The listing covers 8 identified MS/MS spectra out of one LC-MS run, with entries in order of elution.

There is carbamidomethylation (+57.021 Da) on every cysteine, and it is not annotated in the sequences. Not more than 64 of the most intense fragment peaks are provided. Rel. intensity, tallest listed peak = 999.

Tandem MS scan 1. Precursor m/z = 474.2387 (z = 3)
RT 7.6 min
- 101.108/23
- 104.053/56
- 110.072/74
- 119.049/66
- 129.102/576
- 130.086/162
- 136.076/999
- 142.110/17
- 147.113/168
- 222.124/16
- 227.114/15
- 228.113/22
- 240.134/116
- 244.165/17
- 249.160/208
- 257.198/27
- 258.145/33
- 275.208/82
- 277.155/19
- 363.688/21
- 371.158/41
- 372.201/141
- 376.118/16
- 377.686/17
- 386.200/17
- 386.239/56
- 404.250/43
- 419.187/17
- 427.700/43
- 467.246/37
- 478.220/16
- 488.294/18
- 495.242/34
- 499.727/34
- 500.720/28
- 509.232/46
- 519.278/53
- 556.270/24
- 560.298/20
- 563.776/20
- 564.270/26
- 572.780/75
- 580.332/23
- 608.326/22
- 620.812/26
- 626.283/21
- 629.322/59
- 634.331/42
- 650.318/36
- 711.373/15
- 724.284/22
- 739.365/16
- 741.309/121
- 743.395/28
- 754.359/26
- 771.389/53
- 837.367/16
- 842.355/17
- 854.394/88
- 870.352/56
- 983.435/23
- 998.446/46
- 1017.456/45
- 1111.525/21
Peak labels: 147.113 y1, 275.208 y2, 404.250 y3, 519.278 y4, 650.318 y5, 572.780 y9++, 629.322 y10++, 277.155 b2, 634.331 b5, 771.389 b6, 386.200 b6++, 1017.456 b8, 509.232 b8++, 129.102 y1-H2O, 130.086 y1-NH3, 257.198 y2-H2O, 386.239 y3-H2O, 563.776 y9-H2O++, 564.270 y9-NH3++, 620.812 y10-NH3++, 754.359 b6-NH3, 377.686 b6-NH3++, 500.720 b8-NH3++, 249.160 a2, 743.395 a6, 240.134 EK-H2O internal, 258.145 EK internal, 376.118 MDE internal, 495.242 SRNH internal, 101.108 imm(K), 104.053 imm(M), 110.072 imm(H), 136.076 imm(Y)
Suggested sequence: YLSRNHMDEKK - 0.99
Modified residues: none
Molecular formula: C60H97N19O19S
Precursor mass error: +1.0 ppm
Share of listed intensity explained: 75%
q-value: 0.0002

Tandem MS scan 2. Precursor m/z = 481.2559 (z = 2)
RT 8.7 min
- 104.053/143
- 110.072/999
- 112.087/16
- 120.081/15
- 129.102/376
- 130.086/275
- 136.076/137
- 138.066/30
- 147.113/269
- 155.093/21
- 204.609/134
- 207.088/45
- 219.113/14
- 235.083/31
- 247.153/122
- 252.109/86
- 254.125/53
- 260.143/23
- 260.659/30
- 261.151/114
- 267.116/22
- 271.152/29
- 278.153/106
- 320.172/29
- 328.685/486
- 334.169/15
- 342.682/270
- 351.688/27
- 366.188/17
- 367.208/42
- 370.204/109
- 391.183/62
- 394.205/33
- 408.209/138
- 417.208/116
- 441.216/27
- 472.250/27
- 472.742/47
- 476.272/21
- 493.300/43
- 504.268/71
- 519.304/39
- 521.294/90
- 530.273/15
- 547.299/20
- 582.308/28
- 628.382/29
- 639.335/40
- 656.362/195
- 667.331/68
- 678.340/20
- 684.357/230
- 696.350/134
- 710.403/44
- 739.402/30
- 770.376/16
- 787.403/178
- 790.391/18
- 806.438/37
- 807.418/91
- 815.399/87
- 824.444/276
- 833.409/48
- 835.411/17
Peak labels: 147.113 y1, 278.153 y2, 441.216 y3, 710.403 y5, 824.444 y6, 252.109 b2, 408.209 b3, 521.294 b4, 261.151 b4++, 684.357 b5, 342.682 b5++, 815.399 b6, 129.102 y1-H2O, 130.086 y1-NH3, 260.143 y2-H2O, 807.418 y6-NH3, 235.083 b2-NH3, 391.183 b3-NH3, 504.268 b4-NH3, 667.331 b5-NH3, 334.169 b5-NH3++, 493.300 a4, 656.362 a5, 787.403 a6, 472.250 parent-H2O++, 472.742 parent-NH3++, 271.152 NR internal, 547.299 NRLY internal, 104.053 imm(M), 110.072 imm(H), 112.087 imm(R-NH3), 136.076 imm(Y)
Suggested sequence: HNRLYMK - 0.99
Modified residues: none
Molecular formula: C42H68N14O10S
Precursor mass error: +0.9 ppm
Share of listed intensity explained: 71%
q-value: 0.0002

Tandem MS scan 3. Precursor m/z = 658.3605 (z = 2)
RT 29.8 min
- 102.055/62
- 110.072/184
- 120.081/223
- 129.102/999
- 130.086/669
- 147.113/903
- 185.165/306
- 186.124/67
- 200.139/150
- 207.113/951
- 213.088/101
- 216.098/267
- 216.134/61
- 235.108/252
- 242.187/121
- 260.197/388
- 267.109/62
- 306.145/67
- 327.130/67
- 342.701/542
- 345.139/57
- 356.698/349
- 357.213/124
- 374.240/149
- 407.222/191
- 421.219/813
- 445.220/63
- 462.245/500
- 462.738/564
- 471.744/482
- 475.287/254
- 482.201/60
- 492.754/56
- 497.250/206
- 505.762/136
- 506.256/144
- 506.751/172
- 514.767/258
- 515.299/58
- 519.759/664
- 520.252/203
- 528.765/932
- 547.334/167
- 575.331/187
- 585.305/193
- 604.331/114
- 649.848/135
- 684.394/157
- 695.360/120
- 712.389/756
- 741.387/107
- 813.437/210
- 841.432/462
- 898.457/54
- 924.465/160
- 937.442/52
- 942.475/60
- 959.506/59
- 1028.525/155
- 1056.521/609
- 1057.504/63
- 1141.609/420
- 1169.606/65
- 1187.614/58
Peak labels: 147.113 y1, 260.197 y2, 374.240 y3, 475.287 y4, 604.331 y5, 741.387 y6, 235.108 b2, 306.145 b3, 462.245 b4, 575.331 b5, 712.389 b6, 356.698 b6++, 841.432 b7, 421.219 b7++, 942.475 b8, 471.744 b8++, 1056.521 b9, 528.765 b9++, 1169.606 b10, 585.305 b10++, 129.102 y1-H2O, 130.086 y1-NH3, 242.187 y2-H2O, 357.213 y3-NH3, 445.220 b4-NH3, 695.360 b6-NH3, 924.465 b8-H2O, 462.738 b8-H2O++, 519.759 b9-H2O++, 520.252 b9-NH3++, 207.113 a2, 547.334 a5, 684.394 a6, 813.437 a7, 1028.525 a9, 1141.609 a10, 649.848 parent-NH3++, 216.098 TN internal, 267.109 HE internal, 327.130 ETN-H2O internal, 345.139 ETN internal, 482.201 HETN internal, 102.055 imm(E), 110.072 imm(H), 120.081 imm(F)
Suggested sequence: SFARIHETNLK - 0.99
Modified residues: none
Molecular formula: C58H94N18O17
Precursor mass error: +1.5 ppm
Share of listed intensity explained: 84%
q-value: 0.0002

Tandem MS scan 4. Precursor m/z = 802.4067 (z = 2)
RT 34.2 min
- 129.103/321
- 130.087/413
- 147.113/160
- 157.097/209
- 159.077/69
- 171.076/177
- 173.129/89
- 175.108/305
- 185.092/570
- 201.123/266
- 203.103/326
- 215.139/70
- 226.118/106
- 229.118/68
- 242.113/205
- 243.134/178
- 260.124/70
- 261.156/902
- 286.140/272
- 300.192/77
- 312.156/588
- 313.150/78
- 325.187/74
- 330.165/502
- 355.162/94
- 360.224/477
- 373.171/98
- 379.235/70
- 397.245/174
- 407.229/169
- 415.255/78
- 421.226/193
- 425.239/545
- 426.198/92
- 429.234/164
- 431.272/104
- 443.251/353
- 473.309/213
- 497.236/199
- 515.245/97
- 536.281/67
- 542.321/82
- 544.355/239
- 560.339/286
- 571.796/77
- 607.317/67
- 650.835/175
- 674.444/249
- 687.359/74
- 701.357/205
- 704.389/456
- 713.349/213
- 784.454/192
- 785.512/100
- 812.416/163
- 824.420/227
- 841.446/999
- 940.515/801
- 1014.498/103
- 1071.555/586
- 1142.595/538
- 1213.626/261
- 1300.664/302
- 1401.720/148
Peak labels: 147.113 y1, 431.272 y3, 544.355 y4, 704.389 y5, 841.446 y6, 940.515 y7, 1071.555 y8, 536.281 y8++, 1142.595 y9, 571.796 y9++, 1213.626 y10, 607.317 y10++, 1300.664 y11, 650.835 y11++, 1401.720 y12, 701.357 y12++, 203.103 b2, 129.103 y1-H2O, 130.087 y1-NH3, 687.359 y5-NH3, 824.420 y6-NH3, 185.092 b2-H2O, 286.140 b3-H2O, 373.171 b4-H2O, 515.245 b6-H2O, 175.108 a2, 159.077 SA internal, 242.113 TSA-H2O internal, 260.124 TSA internal
Suggested sequence: TTTSAAMVHCLRQK - 0.99
Modified residues: only the fixed ones
Molecular formula: C65H114N22O21S2
Precursor mass error: +1.1 ppm
Share of listed intensity explained: 52%
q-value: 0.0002

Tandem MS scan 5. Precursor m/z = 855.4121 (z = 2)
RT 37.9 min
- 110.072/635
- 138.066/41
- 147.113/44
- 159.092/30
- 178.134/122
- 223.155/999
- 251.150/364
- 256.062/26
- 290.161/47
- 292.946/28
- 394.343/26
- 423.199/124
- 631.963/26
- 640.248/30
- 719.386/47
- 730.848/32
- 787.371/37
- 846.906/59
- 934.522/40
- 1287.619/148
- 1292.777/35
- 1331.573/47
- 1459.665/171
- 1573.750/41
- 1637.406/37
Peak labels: 147.113 y1, 719.386 y5, 1287.619 y10, 1459.665 y12, 251.150 b2, 423.199 b4, 640.248 b6, 290.161 b3-H2O, 223.155 a2, 846.906 parent-NH3++, 110.072 imm(H), 159.092 imm(W)
Suggested sequence: HIGDGCHLTRETWK - 0.90
Modified residues: only the fixed ones
Molecular formula: C73H112N24O22S
Precursor mass error: -0.4 ppm
Share of listed intensity explained: 83%
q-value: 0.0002

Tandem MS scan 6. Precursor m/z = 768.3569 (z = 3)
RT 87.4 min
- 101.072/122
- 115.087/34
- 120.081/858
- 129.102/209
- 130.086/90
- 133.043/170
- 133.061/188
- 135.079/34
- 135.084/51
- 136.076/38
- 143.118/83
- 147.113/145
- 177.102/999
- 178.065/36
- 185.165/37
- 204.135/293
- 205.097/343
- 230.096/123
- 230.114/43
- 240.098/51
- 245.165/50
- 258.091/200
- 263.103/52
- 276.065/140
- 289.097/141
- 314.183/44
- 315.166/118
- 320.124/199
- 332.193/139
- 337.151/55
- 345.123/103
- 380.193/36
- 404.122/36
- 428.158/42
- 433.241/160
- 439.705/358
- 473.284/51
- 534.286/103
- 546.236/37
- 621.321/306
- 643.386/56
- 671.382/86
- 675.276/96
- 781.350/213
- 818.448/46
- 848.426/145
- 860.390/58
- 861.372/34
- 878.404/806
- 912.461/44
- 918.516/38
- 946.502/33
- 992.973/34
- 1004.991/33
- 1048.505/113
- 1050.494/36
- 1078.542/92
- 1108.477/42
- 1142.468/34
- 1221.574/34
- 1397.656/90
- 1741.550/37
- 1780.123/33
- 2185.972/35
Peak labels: 147.113 y1, 204.135 y2, 332.193 y3, 433.241 y4, 534.286 y5, 621.321 y6, 781.350 y7, 878.404 y8, 439.705 y8++, 1048.505 y10, 848.426 y16++, 912.461 y17++, 205.097 b2, 320.124 b3, 1142.468 b10, 129.102 y1-H2O, 130.086 y1-NH3, 314.183 y3-H2O, 315.166 y3-NH3, 860.390 y8-H2O, 861.372 y8-NH3, 177.102 a2, 230.096 PC-CO internal, 230.114 TQ internal, 258.091 PC internal, 263.103 FD internal, 276.065 DC internal, 289.097 CQ internal, 345.123 PCS internal, 404.122 DCQ internal, 675.276 PCSTTQ internal, 101.072 imm(Q), 120.081 imm(F), 133.043 imm(C(cam))
Suggested sequence: GFDCQFSSRGIGLPCSTTQGK - 0.99
Modified residues: only the fixed ones
Molecular formula: C96H151N29O33S2
Precursor mass error: +0.8 ppm
Share of listed intensity explained: 82%
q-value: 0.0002

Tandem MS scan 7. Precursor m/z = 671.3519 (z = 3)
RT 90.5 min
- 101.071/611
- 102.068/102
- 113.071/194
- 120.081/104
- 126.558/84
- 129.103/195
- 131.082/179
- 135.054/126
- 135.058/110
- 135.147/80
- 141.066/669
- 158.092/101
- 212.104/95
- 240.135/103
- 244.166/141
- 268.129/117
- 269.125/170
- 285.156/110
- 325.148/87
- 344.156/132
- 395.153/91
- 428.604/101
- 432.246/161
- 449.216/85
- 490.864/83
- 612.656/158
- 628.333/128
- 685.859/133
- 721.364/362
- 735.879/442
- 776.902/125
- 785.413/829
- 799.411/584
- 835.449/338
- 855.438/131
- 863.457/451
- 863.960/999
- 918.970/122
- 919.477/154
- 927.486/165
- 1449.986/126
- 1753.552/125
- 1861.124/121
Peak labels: 628.333 y9++, 735.879 y11++, 785.413 y12++, 863.457 y14++, 927.486 y15++, 344.156 b4, 129.103 y1-H2O, 776.902 y12-NH3++, 918.970 y15-NH3++, 141.066 b2-H2O, 269.125 b3-H2O, 131.082 a2, 285.156 QGV internal, 101.071 imm(Q), 120.081 imm(F), 919.477 y15-NH3++ 13C
Suggested sequence: GTQGVVTNFEIFRMREK - 0.90
Modified residues: none
Molecular formula: C88H142N26O26S
Precursor mass error: +1.5 ppm
Share of listed intensity explained: 48%
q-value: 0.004

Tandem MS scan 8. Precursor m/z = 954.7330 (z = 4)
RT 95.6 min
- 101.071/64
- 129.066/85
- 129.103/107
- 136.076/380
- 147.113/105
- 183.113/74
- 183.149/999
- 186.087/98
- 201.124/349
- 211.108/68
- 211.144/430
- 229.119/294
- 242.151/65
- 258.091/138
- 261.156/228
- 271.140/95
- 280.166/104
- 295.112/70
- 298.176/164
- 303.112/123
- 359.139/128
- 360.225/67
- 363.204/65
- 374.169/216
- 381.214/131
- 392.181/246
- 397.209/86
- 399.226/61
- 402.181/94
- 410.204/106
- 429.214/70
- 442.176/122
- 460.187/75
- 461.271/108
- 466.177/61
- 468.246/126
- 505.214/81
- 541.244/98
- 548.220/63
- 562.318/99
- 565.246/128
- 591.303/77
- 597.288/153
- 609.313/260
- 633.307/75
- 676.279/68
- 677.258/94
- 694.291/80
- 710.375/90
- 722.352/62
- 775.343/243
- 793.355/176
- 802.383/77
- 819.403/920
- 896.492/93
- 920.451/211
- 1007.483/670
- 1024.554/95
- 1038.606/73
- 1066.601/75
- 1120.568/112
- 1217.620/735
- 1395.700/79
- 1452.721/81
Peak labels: 147.113 y1, 261.156 y2, 360.225 y3, 461.271 y4, 562.318 y5, 722.352 y6, 819.403 y7, 410.204 y7++, 920.451 y8, 1007.483 y9, 1120.568 y10, 1217.620 y11, 609.313 y11++, 229.119 b2, 392.181 b3, 694.291 b6, 793.355 b7, 129.103 y1-H2O, 802.383 y7-NH3, 211.108 b2-H2O, 374.169 b3-H2O, 505.214 b4-H2O, 676.279 b6-H2O, 677.258 b6-NH3, 775.343 b7-H2O, 201.124 a2, 129.066 GA internal, 183.149 LP-CO internal, 186.087 QG internal, 211.144 LP internal, 242.151 IQ internal, 258.091 PC internal, 271.140 GNV internal, 280.166 PIS-H2O internal, 295.112 YM internal, 298.176 PIS internal, 303.112 MGN internal, 359.139 TPC internal, 399.226 PIST internal, 402.181 MGNV internal, 460.187 TPCT internal, 466.177 YMGN internal, 101.071 imm(Q), 136.076 imm(Y)
Suggested sequence: EVYMGNVIQGGEGQAPTRQATLGAGLPISTPCTTVNK - 0.90
Modified residues: only the fixed ones
Molecular formula: C162H267N47O55S2
Precursor mass error: +1.2 ppm
Share of listed intensity explained: 83%
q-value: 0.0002

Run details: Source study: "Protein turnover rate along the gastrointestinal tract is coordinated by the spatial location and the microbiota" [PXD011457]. Sample from Mus musculus. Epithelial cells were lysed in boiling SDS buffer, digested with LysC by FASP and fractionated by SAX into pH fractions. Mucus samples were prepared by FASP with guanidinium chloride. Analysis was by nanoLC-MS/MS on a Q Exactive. Experimental condition: fraction: SAX fraction pH 11. Fragmented by HCD.